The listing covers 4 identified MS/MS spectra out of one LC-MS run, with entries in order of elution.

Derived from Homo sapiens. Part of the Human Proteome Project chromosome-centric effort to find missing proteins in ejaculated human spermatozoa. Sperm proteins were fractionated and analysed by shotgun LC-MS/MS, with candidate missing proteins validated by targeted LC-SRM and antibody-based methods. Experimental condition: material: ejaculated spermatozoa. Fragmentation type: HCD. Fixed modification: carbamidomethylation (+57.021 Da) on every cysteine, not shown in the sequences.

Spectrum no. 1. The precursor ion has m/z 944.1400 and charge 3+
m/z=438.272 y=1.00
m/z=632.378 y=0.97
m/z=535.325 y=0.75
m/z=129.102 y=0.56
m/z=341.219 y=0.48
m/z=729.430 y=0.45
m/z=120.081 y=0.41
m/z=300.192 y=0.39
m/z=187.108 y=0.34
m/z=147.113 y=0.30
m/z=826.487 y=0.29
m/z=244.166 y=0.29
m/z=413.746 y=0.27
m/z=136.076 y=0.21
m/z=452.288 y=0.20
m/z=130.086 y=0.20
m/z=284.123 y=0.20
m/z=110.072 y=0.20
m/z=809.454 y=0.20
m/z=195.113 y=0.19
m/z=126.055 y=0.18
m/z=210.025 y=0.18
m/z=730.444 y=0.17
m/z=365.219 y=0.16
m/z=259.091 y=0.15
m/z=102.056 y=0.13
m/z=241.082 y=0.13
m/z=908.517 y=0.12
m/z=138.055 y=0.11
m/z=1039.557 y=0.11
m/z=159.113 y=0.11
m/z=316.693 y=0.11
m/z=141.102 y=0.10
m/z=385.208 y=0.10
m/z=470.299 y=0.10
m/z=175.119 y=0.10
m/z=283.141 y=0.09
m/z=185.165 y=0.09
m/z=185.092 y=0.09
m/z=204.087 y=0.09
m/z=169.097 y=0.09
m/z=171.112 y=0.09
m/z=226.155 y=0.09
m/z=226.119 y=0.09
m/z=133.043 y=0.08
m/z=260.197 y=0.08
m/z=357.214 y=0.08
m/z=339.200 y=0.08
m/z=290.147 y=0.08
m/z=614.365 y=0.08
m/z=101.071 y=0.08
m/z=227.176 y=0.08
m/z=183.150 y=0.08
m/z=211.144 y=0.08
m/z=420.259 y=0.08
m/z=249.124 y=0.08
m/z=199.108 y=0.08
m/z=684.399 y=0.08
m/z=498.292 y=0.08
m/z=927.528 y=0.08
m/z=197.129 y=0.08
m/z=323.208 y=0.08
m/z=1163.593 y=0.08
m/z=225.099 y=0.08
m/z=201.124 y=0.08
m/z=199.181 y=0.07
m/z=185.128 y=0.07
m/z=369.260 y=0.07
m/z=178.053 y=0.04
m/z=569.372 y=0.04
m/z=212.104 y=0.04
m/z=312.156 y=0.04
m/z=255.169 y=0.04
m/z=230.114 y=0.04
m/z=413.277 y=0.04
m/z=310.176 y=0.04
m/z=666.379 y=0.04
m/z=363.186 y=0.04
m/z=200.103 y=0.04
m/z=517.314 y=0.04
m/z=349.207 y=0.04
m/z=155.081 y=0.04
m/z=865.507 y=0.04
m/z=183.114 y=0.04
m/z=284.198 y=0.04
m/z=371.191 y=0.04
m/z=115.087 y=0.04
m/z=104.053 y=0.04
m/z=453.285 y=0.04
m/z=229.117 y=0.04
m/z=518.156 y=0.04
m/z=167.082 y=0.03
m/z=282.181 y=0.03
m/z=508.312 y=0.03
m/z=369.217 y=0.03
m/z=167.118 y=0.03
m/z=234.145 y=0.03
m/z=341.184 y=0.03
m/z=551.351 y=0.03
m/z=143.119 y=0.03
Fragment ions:
- y1 +K, 147.113
- y2 +P, 244.166
- y3 +P, 341.219
- y3^2+, 171.112
- y4 +P, 438.272
- y5 +P, 535.325
- y6 +P, 632.378
- y6^2+, 316.693
- y7 +P, 729.430
- y7^2+, 365.219
- y8 +P, 826.487
- y8^2+, 413.746
- y9 +T, 927.528
- b2 +SV, 187.108
- b3 +L, 300.192
- b4 +L, 413.277
- b5 +G, 470.299
- b6 +V, 569.372
- b7 +D, 684.399
- y1-H2O, 129.102
- y1-NH3, 130.086
- y2-H2O, 226.155
- y3-H2O, 323.208
- y4-H2O, 420.259
- y8-NH3, 809.454
- b2-H2O, 169.097
- b3-H2O, 282.181
- b5-H2O, 452.288
- b6-H2O, 551.351
- b7-H2O, 666.379
- a2, 159.113
- internal PP-CO, 167.118
- internal IA, 185.128
- internal PP, 195.113
- internal TP, 199.108
- internal LL-CO, 199.181
- internal DL-CO, 201.124
- internal LL, 227.176
- internal DL, 229.117
- internal EE-H2O, 241.082
- internal EE, 259.091
- internal LLG, 284.198
- internal LGVD, 385.208
- E immonium, 102.056
- M immonium, 104.053
First choice: SVLLGVDLGSM(+15.99)DEEEEIATPPPPPPPK, 0.99
Chemical formula: C125H200N28O44S | Bond coverage: 15 of 26 | Protein's organism: Homo sapiens | Observed mass: 2829.398 Da

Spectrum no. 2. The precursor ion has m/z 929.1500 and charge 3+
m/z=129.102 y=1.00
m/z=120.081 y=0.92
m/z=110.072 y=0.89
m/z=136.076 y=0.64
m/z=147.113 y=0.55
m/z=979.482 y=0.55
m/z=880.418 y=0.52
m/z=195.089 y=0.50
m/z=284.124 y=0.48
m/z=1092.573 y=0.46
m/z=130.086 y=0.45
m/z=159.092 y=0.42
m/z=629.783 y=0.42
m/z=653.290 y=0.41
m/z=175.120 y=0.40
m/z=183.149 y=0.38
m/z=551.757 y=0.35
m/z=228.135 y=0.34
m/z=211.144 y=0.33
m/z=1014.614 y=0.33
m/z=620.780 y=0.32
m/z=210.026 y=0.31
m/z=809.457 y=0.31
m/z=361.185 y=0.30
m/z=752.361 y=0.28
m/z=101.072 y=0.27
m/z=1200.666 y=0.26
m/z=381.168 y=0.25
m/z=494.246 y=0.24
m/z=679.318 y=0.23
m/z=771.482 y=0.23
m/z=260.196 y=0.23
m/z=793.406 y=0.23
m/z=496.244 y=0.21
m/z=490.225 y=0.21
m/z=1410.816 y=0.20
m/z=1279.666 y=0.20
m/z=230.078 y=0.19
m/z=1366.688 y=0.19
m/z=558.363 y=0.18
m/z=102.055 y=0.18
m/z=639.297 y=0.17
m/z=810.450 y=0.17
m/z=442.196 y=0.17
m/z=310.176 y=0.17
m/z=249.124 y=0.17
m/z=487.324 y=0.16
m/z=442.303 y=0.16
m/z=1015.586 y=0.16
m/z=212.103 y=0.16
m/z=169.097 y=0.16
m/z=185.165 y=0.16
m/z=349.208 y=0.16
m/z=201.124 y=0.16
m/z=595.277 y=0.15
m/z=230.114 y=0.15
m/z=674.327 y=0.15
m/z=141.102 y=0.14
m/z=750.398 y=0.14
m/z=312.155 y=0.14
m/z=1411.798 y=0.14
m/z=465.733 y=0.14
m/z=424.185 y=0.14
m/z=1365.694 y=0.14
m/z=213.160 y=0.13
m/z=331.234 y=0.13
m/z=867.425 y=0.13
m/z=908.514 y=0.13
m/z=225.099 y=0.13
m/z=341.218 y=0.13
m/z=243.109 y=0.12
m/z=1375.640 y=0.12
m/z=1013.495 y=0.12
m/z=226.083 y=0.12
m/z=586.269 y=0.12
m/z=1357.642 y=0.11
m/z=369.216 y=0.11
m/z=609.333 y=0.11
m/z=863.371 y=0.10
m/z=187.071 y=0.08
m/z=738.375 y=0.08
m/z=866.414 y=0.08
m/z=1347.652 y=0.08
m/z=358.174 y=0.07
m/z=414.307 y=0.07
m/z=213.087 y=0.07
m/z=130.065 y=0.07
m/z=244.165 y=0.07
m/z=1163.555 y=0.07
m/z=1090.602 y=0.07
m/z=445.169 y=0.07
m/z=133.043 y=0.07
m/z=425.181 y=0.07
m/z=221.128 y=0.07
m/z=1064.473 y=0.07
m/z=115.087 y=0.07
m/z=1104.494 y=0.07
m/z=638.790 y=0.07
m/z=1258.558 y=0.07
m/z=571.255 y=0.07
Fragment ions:
- y1 +K, 147.113
- y2 +L, 260.196
- y3 +A, 331.234
- y5 +GV, 487.324
- y5^2+, 244.165
- y6 +A, 558.363
- y8 +NV, 771.482
- y12, 1200.666
- y14 +PL, 1410.816
- b2 +HG, 195.089
- b3 +W, 381.168
- b4 +I, 494.246
- b7 +IGE, 793.406
- b8^2+ +H, 465.733
- b10^2+ +GD, 551.757
- b11^2+ +S, 595.277
- b12^2+ +S, 638.790
- b13 +V, 1375.640
- y1-H2O, 129.102
- y1-NH3, 130.086
- b11-H2O^2+, 586.269
- b12-H2O, 1258.558
- b12-H2O^2+, 629.783
- b13-H2O, 1357.642
- b13-H2O^2+, 679.318
- a13, 1347.652
- internal VAG, 228.135
- internal GVAL, 341.218
- internal SGVN, 358.174
- E immonium, 102.055
- H immonium, 110.072
- W immonium, 159.092
First choice: HGWIIGEHGDSSVPLWSGVNVAGVALK, 0.99
Chemical formula: C127H193N35O36 | Bond coverage: 16 of 26 | Protein's organism: Homo sapiens | Observed mass: 2784.428 Da

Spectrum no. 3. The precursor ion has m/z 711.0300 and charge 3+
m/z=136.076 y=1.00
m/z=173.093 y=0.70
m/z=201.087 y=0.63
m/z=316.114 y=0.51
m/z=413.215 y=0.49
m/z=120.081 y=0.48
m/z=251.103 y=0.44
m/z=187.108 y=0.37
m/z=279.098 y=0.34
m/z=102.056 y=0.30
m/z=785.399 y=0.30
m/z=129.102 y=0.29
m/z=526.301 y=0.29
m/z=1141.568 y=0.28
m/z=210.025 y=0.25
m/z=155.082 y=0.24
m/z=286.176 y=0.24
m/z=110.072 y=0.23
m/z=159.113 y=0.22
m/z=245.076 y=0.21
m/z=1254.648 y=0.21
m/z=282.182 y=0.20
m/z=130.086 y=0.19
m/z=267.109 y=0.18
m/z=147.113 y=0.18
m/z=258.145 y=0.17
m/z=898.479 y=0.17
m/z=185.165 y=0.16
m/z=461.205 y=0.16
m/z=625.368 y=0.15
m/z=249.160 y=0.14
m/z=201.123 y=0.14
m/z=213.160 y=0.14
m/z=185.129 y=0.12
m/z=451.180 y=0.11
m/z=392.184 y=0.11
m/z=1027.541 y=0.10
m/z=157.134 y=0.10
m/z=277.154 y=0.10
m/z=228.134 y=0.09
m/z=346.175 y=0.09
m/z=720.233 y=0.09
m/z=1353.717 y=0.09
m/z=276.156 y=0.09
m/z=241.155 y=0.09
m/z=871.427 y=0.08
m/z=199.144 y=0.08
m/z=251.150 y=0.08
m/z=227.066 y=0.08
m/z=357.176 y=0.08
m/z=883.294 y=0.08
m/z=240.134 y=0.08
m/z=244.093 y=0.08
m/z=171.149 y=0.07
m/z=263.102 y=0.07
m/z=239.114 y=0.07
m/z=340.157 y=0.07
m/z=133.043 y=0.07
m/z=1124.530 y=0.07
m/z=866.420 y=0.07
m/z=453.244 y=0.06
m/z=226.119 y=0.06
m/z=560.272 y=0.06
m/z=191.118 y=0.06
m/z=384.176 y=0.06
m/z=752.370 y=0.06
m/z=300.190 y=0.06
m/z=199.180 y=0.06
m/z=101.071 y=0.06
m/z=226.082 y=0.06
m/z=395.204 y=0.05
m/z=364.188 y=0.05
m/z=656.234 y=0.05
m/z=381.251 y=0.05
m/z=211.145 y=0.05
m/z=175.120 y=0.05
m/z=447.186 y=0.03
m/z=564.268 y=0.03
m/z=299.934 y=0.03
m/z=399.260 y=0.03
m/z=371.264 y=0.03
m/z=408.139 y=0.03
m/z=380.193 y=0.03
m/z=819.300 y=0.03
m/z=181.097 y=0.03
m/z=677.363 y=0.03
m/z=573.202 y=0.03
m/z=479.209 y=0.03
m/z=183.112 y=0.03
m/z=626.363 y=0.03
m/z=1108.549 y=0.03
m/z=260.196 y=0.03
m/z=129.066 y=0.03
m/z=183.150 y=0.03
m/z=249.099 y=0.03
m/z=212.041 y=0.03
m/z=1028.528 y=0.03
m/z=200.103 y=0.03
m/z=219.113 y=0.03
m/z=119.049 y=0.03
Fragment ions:
- y1 +K, 147.113
- y2 +E, 276.156
- y3 +H, 413.215
- y4 +L, 526.301
- y5 +V, 625.368
- y6 +C, 785.399
- y7 +L, 898.479
- y9 +NQ(+0.98), 1141.568
- y10 +L, 1254.648
- y11 +V, 1353.717
- y11^2+, 677.363
- b2 +AE, 201.087
- b3 +D, 316.114
- y1-H2O, 129.102
- y1-NH3, 130.086
- y2-H2O, 258.145
- y3-H2O, 395.204
- y9-NH3, 1124.530
- a2, 173.093
- internal SV-CO, 159.113
- internal VV-CO, 171.149
- internal LS-H2O, 183.112
- internal VL-CO, 185.165
- internal SV, 187.108
- internal VV, 199.144
- internal LS, 201.123
- internal VL, 213.160
- internal ED-H2O, 227.066
- internal LN, 228.134
- internal HE-CO, 239.114
- internal NQ(+0.98), 244.093
- internal ED, 245.076
- internal HE-H2O, 249.099
- internal YL-CO, 249.160
- internal DY-CO, 251.103
- internal LH, 251.150
- internal HE, 267.109
- internal YL, 277.154
- internal DY, 279.098
- internal LSV-H2O, 282.182
- internal SVV, 286.176
- internal LSV, 300.190
- internal YLS-H2O, 346.175
- internal LNQ(+0.98), 357.176
- internal YLS, 364.188
- internal LHE, 380.193
- internal DYL, 392.184
- internal LSVV, 399.260
- internal EDY, 408.139
- E immonium, 102.056
- H immonium, 110.072
- C(cam) immonium, 133.043
- Y immonium, 136.076
First choice: AEDYLSVVLNQ(+0.98)LCVLHEK, 0.85; or AEDYLSVVLN(+0.98)QLCVLHEK, 0.10
The site of the modification is ambiguous.
Chemical formula: C94H151N23O31S | Bond coverage: 12 of 17 | Protein's organism: Homo sapiens | Observed mass: 2130.068 Da

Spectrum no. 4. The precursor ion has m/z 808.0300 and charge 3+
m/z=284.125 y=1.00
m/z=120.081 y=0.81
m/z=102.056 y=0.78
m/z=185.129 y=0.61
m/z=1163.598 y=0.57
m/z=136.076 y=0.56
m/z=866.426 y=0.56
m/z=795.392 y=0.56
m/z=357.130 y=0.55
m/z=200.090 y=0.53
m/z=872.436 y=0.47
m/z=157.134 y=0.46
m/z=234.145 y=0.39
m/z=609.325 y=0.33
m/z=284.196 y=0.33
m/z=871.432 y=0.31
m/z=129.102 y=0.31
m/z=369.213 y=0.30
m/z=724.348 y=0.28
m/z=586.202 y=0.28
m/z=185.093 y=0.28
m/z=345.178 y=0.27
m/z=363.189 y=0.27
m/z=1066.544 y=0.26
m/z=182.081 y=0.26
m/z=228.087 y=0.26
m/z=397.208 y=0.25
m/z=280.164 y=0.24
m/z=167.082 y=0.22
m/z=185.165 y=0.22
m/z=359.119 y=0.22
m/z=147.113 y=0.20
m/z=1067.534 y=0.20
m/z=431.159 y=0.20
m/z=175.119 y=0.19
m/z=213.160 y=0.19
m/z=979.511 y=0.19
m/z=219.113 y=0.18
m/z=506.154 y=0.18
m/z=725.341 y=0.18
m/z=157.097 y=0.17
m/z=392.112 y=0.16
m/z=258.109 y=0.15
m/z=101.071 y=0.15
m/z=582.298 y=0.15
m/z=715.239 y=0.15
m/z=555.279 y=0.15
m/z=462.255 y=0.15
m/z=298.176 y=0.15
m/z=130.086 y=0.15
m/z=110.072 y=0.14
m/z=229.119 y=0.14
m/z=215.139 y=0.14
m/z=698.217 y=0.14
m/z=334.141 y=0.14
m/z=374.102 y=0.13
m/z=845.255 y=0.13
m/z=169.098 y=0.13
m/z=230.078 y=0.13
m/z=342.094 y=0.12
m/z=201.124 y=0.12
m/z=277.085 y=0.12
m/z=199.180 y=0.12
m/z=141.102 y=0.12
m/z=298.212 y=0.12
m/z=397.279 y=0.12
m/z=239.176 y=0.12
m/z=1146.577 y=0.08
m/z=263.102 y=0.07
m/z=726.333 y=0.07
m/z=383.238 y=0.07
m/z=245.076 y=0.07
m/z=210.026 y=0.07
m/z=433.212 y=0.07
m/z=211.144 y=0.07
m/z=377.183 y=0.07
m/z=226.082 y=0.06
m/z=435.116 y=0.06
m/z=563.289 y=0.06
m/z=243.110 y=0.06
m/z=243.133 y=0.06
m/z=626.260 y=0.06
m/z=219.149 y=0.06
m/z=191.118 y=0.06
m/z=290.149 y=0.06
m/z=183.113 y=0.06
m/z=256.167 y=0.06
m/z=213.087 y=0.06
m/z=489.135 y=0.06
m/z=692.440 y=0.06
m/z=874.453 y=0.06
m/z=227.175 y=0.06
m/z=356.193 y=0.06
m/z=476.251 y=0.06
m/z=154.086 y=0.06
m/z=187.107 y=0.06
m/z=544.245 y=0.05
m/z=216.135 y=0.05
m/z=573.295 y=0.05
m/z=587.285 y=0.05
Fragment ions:
- y1 +K, 147.113
- y2 +S, 234.145
- y3 +E, 363.189
- y4 +V, 462.255
- y5 +F, 609.325
- y6 +D, 724.348
- y7 +A, 795.392
- y8 +A, 866.426
- y9 +L, 979.511
- y10 +S, 1066.544
- y11 +P, 1163.598
- y11^2+, 582.298
- b2 +EV, 229.119
- y1-H2O, 129.102
- y1-NH3, 130.086
- y2-H2O, 216.135
- y3-H2O, 345.178
- y11-NH3, 1146.577
- y11-H2O^2+, 573.295
- a1, 102.056
- a2, 201.124
- internal LAA, 256.167
- internal AAD, 258.109
- internal LPS-H2O, 280.164
- internal PAD, 284.125
- internal LPS, 298.176
- internal ADF, 334.141
- internal END, 359.119
- internal PSLA, 369.213
- internal DEM(+15.99)-H2O, 374.102
- internal DEM(+15.99), 392.112
- internal PADL, 397.208
- internal M(+15.99)PAD, 431.159
- internal ADFV, 433.212
- internal NDEM(+15.99), 506.154
- internal PSLAAD, 555.279
- F immonium, 120.081
First choice: EVENDEM(+15.99)PADLPSLAADFVESK, 0.90
Chemical formula: C103H160N24O41S | Bond coverage: 12 of 21 | Protein's organism: Homo sapiens | Observed mass: 2421.068 Da